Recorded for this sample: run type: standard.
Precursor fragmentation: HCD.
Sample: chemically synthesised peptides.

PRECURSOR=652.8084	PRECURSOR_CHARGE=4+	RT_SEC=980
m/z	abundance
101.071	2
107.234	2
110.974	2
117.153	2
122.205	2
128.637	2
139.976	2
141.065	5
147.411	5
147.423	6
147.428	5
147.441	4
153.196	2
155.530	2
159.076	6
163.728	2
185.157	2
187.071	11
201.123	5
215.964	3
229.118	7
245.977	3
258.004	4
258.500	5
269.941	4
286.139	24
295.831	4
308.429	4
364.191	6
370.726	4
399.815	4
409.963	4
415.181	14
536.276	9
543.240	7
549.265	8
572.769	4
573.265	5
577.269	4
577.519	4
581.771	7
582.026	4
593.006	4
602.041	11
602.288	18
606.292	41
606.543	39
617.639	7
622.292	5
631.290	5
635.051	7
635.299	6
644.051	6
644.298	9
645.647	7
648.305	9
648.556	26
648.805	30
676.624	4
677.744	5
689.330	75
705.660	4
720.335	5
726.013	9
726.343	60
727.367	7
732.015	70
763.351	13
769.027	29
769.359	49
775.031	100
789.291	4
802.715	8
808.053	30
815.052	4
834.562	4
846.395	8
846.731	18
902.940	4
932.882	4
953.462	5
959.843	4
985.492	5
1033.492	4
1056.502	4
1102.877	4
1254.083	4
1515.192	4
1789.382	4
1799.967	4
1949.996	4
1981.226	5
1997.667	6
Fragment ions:
727.37 → y(7)
364.19 → y(7)²⁺
953.46 → y(9) +PE
536.28 → y(15)³⁺
617.64 → y(17)³⁺ +ED
1033.49 → y(19)²⁺ +NT
689.33 → y(19)³⁺
732.02 → y(20)³⁺ +Q
775.03 → y(21)³⁺ +E
808.05 → y(22)³⁺ +V
606.29 → y(22)⁴⁺
846.40 → y(23)³⁺ +D
635.05 → y(23)⁴⁺
187.07 → b(2) +AD
286.14 → b(3) +V
415.18 → b(4) +E
543.24 → b(5) +Q
159.08 → a(2)
648.31 → precursor-H2O⁴⁺
648.56 → precursor-NH3⁴⁺
201.12 → int VE-CO
229.12 → int VE
101.07 → imm. Q
606.54 → y(22)⁴⁺ 13C
635.30 → y(23)⁴⁺ 13C
648.81 → precursor-NH3⁴⁺ 13C
846.73 → y(23)³⁺ 13C
Possible peptides:
1. ADVEQNTEDNGKPEKPEPSSPSPR [good]
Calculated mass: 2607.2049 Da
Error: -0.1 ppm
Matched intensity: 57%
Neutral mass: 2607.204 Da